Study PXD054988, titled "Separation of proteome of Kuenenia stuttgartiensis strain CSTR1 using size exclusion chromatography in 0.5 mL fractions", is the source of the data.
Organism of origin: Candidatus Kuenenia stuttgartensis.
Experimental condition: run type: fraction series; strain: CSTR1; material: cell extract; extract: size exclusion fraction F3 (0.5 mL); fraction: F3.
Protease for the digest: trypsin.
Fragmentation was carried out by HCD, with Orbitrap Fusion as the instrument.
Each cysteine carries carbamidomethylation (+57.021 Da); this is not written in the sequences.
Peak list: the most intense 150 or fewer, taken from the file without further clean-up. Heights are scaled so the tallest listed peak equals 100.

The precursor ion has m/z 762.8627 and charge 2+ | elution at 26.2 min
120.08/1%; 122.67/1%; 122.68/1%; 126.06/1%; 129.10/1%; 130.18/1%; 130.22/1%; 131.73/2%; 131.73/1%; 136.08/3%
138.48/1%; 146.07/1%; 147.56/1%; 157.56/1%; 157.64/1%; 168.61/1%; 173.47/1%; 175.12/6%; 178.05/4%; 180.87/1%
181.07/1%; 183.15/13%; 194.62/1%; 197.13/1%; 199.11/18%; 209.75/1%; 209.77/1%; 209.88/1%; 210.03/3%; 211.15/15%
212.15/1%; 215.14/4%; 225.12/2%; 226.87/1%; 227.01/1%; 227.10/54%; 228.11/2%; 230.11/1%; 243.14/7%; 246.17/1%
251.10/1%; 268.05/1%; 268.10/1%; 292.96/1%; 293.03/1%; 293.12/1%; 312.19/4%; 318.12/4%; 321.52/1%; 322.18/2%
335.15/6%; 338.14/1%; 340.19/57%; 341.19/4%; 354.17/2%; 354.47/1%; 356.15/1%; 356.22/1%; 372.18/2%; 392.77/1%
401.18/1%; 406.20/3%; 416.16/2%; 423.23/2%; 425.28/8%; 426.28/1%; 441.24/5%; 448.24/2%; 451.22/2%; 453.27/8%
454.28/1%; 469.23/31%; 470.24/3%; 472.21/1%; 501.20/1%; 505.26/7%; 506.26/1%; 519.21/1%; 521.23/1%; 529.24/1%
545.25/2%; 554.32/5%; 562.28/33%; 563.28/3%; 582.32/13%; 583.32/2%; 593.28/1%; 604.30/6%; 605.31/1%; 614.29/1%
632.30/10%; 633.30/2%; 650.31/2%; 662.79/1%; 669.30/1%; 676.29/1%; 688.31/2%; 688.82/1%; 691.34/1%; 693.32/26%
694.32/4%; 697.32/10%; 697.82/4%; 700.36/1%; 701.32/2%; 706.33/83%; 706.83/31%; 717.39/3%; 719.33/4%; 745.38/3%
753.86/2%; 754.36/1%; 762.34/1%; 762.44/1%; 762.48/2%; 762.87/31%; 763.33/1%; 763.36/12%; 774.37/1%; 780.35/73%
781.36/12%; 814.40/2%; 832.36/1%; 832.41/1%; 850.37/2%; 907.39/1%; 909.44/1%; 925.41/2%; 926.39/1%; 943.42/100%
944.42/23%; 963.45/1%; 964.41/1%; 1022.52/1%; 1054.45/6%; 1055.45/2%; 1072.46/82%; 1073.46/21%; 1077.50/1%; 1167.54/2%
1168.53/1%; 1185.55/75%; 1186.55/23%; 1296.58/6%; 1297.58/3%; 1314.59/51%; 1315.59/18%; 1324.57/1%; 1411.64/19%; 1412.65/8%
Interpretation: IPELEYSMGGICR
Probability correct: 0.99
Modifications: only the fixed ones
Mass error: -0.3 ppm
Matched intensity: 93%
Bonds covered: 12 of 12
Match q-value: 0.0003
Protein: 50S ribosomal protein L17 (rplQ, Q1Q167)
Position in protein: 134-146
Species: Kuenenia stuttgartiensis
Order not fixed by the main ion series: none
Assignments: 943.42 y8; 706.33 y12++; 1072.46 y9; 1185.55 y10; 780.35 y7; 340.19 b3; 227.10 PE internal; 1314.59 y11; 562.28 y5; 762.87 p++; 469.23 PELE internal; 706.83 y12++ 13C; 693.32 y6; 944.42 y8 13C; 1186.55 y10 13C; 1073.46 y9 13C; 1411.64 y12; 1315.59 y11 13C; 199.11 PE-CO internal; 211.15 b2; 582.32 b5; 183.15 a2; 781.36 y7 13C; 763.36 p++ 13C; 632.30 PELEY internal; 697.32 y12-H2O++; 453.27 b4; 425.28 a4; 1412.65 y12 13C; 505.26 y4; 243.14 EL internal; 1296.58 y11-H2O; 335.15 y2; 1054.45 y9-H2O; 175.12 y1; 554.32 a5; 215.14 EL-CO internal; 697.82 y12-H2O++ 13C; 719.33 PELEYS internal; 318.12 y2-NH3; 341.19 b3 13C; 694.32 y6 13C; 312.19 a3; 563.28 y5 13C; 136.08 Imm-Y; 1297.58 y11-H2O 13C; 717.39 a6; 470.24 PELE internal 13C; 745.38 b6; 406.20 LEY internal; 322.18 b3-H2O; 372.18 ELE internal; 225.12 EL-H2O internal; 448.24 y3; 354.17 ELE-H2O internal; 1167.54 y10-H2O; 753.86 p-H2O++; 228.11 PE internal 13C; 583.32 b5 13C; 925.41 y8-H2O; 1055.45 y9-H2O 13C; 545.25 y5-NH3; 814.40 b7-H2O; 633.30 PELEY internal 13C; 1077.50 b10; 754.36 p-H2O++ 13C; 293.12 EY internal; 832.41 b7; 926.39 y8-NH3; 676.29 y6-NH3; 593.28 y10++; 454.28 b4 13C; 472.21 y8++; 251.10 YS internal; 212.15 b2 13C; 506.26 y4 13C; 963.45 b8; 426.28 a4 13C